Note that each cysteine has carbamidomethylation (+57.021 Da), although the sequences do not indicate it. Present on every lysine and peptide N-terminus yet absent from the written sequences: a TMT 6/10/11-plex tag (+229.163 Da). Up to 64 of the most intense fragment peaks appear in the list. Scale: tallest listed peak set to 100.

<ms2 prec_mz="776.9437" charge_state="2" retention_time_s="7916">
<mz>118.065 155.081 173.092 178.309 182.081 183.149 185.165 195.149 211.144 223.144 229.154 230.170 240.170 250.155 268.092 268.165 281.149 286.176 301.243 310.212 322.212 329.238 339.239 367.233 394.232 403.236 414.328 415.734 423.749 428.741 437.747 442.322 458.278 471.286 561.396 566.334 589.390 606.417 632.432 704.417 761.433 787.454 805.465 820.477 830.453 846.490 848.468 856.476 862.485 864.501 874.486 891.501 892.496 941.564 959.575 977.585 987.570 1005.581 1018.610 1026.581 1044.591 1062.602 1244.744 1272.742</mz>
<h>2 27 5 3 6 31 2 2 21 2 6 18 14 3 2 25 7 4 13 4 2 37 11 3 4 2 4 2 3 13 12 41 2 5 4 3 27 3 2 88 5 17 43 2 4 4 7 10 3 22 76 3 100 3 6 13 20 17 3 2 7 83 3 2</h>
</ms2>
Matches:
* VLFDTSIGPLVY (firm)
PTMs: only the fixed ones | Calculated monoisotopic mass: 1551.8751 Da | Precursor mass error: -1.5 ppm | Explained intensity: 83% | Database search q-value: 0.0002 | From protein: Sucrase-isomaltase, intestinal (Sis, F8VQM5) | Order not fixed by the main ion series: none
Annotated peaks: internal-GP (155.08), y1+ (182.08), internal-PL-CO (183.15), internal-PL (211.14), whole tag (230.17), internal-IGP (268.17), y2+ (281.15), a1+ (301.24), internal-PLV (310.21), b1+ (329.24), internal-GPLV (367.23), y3+ (394.23), a2+ (414.33), b2+ (442.32), a3+ (561.40), b3+ (589.39), b4+ (704.42), b5-H2O+ (787.45), b5+ (805.47), a6+ (864.50), b6-H2O+ (874.49), b6+ (892.50), a7+ (977.59), b7-H2O+ (987.57), b7+ (1005.58), b8-H2O+ (1044.59), b8+ (1062.60), a10+ (1244.74), b10+ (1272.74)

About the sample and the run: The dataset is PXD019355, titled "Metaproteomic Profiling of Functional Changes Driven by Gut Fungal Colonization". Organism of origin: Mus musculus. Sample conditions: material: jejunal tissue. The enzyme used for digestion was trypsin. Acquisition details: instrument Orbitrap Fusion Lumos, fragmentation HCD.